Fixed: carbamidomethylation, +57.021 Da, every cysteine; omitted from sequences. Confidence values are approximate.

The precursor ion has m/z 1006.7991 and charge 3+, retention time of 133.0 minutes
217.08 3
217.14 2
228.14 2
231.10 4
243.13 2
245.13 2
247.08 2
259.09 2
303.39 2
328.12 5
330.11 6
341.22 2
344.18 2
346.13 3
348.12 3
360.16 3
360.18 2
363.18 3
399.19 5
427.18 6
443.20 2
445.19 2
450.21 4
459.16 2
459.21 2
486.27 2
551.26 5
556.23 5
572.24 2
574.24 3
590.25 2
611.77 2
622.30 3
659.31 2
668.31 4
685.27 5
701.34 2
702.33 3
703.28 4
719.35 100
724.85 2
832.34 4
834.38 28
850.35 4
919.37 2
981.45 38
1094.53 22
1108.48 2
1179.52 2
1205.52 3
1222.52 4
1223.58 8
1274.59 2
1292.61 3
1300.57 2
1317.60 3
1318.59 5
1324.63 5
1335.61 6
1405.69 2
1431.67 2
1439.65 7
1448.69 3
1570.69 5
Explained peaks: 217.08 is b2 | 217.14 is int LM-CO | 228.14 is int NI | 231.10 is int TE | 243.13 is int LE | 245.13 is int LM | 247.08 is int MD | 259.09 is int EE | 328.12 is int DTE-H2O | 330.11 is int MDT-H2O | 341.22 is int NIL | 344.18 is int TEL | 346.13 is int DTE | 348.12 is int MDT | 360.16 is int LMD | 360.18 is y7(2+) | 363.18 is y3 | 427.18 is b4-H2O | 445.19 is b4 | 450.21 is y4 | 459.21 is int DTEL | 486.27 is int SK(carb)NI | 551.26 is y5 | 556.23 is b5-H2O | 574.24 is b5 | 611.77 is b10(2+) | 622.30 is y6 | 668.31 is b11(2+) | 685.27 is b6-H2O | 701.34 is y7-H2O | 702.33 is y7-NH3 | 703.28 is b6 | 719.35 is y7 | 724.85 is b12(2+) | 832.34 is b7-H2O | 834.38 is y8 | 850.35 is b7 | 919.37 is b8-H2O | 981.45 is y9 | 1094.53 is y10 | 1108.48 is b9 | 1222.52 is b10 | 1223.58 is y11 | 1317.60 is b11-H2O | 1318.59 is b11-NH3 | 1324.63 is y12 | 1335.61 is b11 | 1431.67 is b12-NH3 | 1439.65 is y13 | 1448.69 is b12 | 1570.69 is y14
Suggested sequence: ESDLEEFSK(carb)NILMDTELFDPATSGMR
Confidence in the match: 90%
Modifications: carbamylation on K9; Chemical formula: C128H200N32O48S2; Theoretical neutral mass: 3017.3634 Da; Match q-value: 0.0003; Precursor neutral mass: 3017.375 Da; Residues whose order the peaks leave open: E1-S2, D3-L4, S8-K9, G24-R26

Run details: Taxon: Methanococcus maripaludis. The peptides come from proteins digested with trypsin. Fragmentation: HCD; instrument: Q Exactive.